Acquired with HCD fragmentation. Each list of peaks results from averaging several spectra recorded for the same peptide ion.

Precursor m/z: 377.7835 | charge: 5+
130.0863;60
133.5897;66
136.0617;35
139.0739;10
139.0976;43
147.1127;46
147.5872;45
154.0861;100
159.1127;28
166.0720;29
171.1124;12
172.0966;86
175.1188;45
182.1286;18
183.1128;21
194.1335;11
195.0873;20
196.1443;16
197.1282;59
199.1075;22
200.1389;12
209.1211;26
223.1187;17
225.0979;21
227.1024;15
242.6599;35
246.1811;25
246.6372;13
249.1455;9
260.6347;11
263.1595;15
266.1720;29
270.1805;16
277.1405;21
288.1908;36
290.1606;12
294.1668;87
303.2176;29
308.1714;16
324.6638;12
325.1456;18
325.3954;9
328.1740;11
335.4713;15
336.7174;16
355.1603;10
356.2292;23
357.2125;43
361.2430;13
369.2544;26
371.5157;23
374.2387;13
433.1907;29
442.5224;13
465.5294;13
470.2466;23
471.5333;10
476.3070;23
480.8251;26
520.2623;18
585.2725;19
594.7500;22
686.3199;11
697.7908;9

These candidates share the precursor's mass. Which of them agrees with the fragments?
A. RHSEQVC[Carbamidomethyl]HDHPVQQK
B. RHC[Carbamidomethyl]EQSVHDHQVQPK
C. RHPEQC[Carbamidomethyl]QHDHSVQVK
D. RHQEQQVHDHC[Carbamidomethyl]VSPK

C, peptide RHPEQC[Carbamidomethyl]QHDHSVQVK.

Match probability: 99%
What each peak is:
- y1+, 147.1127
- y2+, 246.1811
- y3+, 374.2387
- b2+, 294.1668
- b2++, 147.5872
- b4+, 520.2623
- b4++, 260.6347
- b5++, 324.6638
- b9++, 594.7500
- b10+++, 442.5224
- b11+++, 471.5333
- y1-NH3+, 130.0863
- y3-H2O+, 356.2292
- y3-NH3+, 357.2125
- b2-NH3+, 277.1405
- b2-NH3++, 139.0739
- b11-H2O++, 697.7908
- a2+, 266.1720
- int PEQ, 355.1603